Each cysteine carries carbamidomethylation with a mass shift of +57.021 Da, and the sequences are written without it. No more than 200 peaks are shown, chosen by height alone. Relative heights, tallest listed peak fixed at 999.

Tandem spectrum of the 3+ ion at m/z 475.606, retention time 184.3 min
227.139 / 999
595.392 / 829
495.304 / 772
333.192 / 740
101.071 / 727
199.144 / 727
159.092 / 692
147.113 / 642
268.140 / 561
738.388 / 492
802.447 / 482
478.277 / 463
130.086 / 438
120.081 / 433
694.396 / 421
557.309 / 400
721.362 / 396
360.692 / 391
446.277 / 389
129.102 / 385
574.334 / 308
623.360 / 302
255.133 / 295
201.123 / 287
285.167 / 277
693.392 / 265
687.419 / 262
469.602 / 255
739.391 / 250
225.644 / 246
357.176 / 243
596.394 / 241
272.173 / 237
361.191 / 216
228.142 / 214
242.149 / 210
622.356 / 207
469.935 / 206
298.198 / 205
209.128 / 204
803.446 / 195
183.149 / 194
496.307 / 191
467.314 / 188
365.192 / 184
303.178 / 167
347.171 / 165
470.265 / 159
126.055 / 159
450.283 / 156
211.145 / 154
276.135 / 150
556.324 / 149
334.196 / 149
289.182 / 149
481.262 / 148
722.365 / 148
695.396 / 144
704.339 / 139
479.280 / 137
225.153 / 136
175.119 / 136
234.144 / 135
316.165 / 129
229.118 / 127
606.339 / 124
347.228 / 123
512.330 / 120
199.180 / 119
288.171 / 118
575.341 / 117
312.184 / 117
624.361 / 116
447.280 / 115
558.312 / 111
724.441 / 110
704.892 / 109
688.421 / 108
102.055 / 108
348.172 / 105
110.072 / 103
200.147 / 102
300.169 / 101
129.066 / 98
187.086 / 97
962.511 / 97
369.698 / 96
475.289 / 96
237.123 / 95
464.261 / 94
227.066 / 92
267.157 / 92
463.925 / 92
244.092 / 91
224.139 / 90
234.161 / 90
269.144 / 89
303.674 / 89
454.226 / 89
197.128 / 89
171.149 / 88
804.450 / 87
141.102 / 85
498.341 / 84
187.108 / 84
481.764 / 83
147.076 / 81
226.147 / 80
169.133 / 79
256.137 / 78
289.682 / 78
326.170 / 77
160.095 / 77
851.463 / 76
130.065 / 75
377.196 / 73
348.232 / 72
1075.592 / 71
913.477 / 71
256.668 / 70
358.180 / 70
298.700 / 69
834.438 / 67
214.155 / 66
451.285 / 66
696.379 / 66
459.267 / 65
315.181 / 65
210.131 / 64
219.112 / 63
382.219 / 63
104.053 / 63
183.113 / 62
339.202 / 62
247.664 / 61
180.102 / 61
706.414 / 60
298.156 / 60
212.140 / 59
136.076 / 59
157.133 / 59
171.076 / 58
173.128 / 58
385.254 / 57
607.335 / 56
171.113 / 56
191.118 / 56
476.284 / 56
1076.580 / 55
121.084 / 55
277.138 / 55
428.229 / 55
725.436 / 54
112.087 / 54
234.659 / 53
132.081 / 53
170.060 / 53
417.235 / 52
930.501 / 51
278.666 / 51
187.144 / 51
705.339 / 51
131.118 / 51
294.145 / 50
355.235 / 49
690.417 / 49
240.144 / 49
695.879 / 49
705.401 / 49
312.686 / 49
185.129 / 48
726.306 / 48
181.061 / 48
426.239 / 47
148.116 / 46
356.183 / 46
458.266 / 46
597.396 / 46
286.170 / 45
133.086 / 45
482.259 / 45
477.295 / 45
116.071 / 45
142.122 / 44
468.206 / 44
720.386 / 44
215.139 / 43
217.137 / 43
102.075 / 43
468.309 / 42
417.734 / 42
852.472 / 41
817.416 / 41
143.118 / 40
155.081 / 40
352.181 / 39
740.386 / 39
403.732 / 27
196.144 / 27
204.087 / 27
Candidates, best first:
* QRPLQDLQLWK 99%
Elemental formula: C65H105N19O17; Observed mass: 1423.796 Da; Order taken from the database: Q1-R2
Fragment ions:
495.304  b4
333.192  y2
101.071  a1
159.092  imm. W
147.113  y1
268.140  b2-NH3
738.388  b6
802.447  y6
478.277  b4-NH3
130.086  y1-NH3
557.309  y4-NH3
721.362  b6-NH3
360.692  b6-H2O^2
446.277  y3
129.102  y1-H2O
574.334  y4
623.360  b5
201.123  internal-DL-CO
285.167  b2
687.419  y5
469.602  prec-H2O^3
739.391  b6 isotope
357.176  internal-LQD
272.173  internal-LW-CO
361.191  b6-H2O^2 isotope
242.149  internal-LQ
469.935  prec-H2O^3 isotope
803.446  y6 isotope
183.149  internal-PL-CO
496.307  b4 isotope
365.192  b3-NH3
303.178  b5-H2O^2
211.145  internal-PL
556.324  y4-H2O
334.196  y2 isotope
481.262  b8-H2O^2
722.365  b6-NH3 isotope
479.280  b4-NH3 isotope
316.165  y2-NH3
229.118  internal-DL
606.339  b5-NH3
575.341  y4 isotope
312.184  b5^2
624.361  b5 isotope
447.280  y3 isotope
558.312  y4-NH3 isotope
688.421  y5 isotope
300.169  internal-LW
962.511  b8-NH3
369.698  b6^2
267.157  b2-H2O
244.092  internal-QD
269.144  b2-NH3 isotope
303.674  b5-NH3^2
454.226  internal-PLQD
804.450  y6 2nd isotope
481.764  b8-H2O^2 isotope
160.095  imm. W isotope
851.463  b7
1075.592  b9-NH3
913.477  y7-NH3
358.180  internal-LQD isotope
834.438  b7-NH3
214.155  internal-LQ-CO
315.181  y2-H2O
382.219  b3
339.202  internal-PLQ
428.229  internal-QLW
112.087  imm. R-NH3
417.235  b7-H2O^2
930.501  y7
355.235  internal-LQL
312.686  b5^2 isotope
426.239  b7^2
148.116  y1 isotope
286.170  b2 isotope
477.295  b4-H2O
720.386  b6-H2O
102.075  a1 isotope
417.734  b7-H2O^2 isotope
852.472  b7 isotope

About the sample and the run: The sample comes from Homo sapiens. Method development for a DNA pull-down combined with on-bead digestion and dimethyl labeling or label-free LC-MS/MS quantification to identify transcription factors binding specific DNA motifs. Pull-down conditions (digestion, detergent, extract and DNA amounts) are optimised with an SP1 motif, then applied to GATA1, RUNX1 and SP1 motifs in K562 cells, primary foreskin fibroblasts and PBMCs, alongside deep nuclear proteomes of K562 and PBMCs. Experimental condition: material: peripheral blood mononuclear cell nuclear extract; treatment: none (nuclear proteome); extract: nuclear extract, FASP digest; method: label-free, SAX fractionation; fraction: SAX pH 11. Ions fragmented via HCD.